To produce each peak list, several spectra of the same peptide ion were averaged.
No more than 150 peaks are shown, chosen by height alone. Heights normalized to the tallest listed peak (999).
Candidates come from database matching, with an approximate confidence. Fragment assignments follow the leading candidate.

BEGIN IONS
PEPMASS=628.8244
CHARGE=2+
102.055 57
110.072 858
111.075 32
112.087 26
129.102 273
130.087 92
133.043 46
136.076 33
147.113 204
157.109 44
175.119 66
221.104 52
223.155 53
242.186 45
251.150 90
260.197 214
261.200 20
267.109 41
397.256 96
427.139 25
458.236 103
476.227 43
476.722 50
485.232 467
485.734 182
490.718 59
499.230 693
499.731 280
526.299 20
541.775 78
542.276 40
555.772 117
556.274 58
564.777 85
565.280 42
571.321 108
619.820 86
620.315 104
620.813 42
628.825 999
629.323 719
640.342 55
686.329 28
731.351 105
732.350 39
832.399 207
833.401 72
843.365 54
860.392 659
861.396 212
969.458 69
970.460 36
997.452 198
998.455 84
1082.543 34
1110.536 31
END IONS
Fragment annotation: 102.055 imm E, 110.072 imm H, 111.075 imm H M+1, 112.087 imm R-NH3, 129.102 y1-H2O, 130.087 y1-NH3, 133.043 imm C(cam), 147.113 y1, 223.155 internal-HL-CO, 242.186 y2-H2O, 251.150 internal-HL, 260.197 y2, 261.200 y2 M+1, 267.109 internal-EH, 397.256 y3, 427.139 internal-C(cam)EH, 458.236 b4, 490.718 b8-NH3++, 499.230 b8++, 499.731 b8++ M+1, 526.299 y4, 555.772 b9++, 556.274 b9++ M+1, 571.321 b5, 619.820 p-H2O++, 620.315 p-NH3++, 620.813 p-NH3++ M+1, 628.825 p++, 629.323 p++ M+1, 686.329 y5, 731.351 b6, 732.350 b6 M+1, 832.399 a7, 833.401 a7 M+1, 843.365 b7-NH3, 860.392 b7, 861.396 b7 M+1, 969.458 a8, 970.460 a8 M+1, 997.452 b8, 998.455 b8 M+1, 1082.543 a9, 1110.536 b9
Possible identities:
- RTAEIC(cam)EHLK: confident, 99%
Chemical formula: C52H89N17O17S
Share of listed intensity explained: 86%
Backbone bonds with an ion: 6 of 9
Protein: Glycerol kinase (glpK, P0A6F3)
Protein positions: 108-117
Residues whose order the peaks leave open: R1-E4

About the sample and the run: Sample origin: Escherichia coli. For these spectra the fragmentation method was HCD.